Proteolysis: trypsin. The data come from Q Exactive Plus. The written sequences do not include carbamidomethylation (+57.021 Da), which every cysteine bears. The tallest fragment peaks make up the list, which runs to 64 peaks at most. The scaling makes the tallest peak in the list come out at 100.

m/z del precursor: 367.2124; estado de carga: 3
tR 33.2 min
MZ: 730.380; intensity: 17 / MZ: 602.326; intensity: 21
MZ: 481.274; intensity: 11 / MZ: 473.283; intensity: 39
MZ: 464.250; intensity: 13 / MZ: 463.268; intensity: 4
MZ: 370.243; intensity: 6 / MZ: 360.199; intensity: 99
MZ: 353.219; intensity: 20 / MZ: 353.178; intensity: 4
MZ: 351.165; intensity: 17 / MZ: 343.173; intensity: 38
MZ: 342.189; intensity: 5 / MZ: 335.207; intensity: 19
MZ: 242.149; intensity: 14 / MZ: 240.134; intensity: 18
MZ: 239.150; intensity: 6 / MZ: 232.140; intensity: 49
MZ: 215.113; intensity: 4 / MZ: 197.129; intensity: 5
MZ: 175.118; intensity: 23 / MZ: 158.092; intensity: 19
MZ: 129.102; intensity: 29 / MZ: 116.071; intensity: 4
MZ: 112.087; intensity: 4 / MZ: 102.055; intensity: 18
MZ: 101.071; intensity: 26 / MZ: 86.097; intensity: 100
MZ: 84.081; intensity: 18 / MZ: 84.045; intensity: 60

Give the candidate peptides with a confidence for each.
QKLQELQGR
ID confidence: confident, 99%
Next best: none found

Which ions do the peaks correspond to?
ion	m/z
E-18 immonium	84.045
K-17 immonium	84.081
L/I immonium	86.097
a1	101.071
E immonium	102.055
R-17 immonium	112.087
y1-17	158.092
y1	175.118
y2-17	215.113
y2	232.140
b2-18	239.150
b2-17	240.134
int. LQ	242.149
y3-18	342.189
y3-17	343.173
b3-17	353.219
y3	360.199
b3	370.243
y4	473.283
b4-17	481.274
y5	602.326
y6	730.380

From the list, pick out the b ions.
b3.

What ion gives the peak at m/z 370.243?
m/z 370.243 = b3; the first 3 residues (QKL), charge 1+.

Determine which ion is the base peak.
m/z 86.097 corresponds to L/I immonium, i.e. the immonium ion of leucine or isoleucine.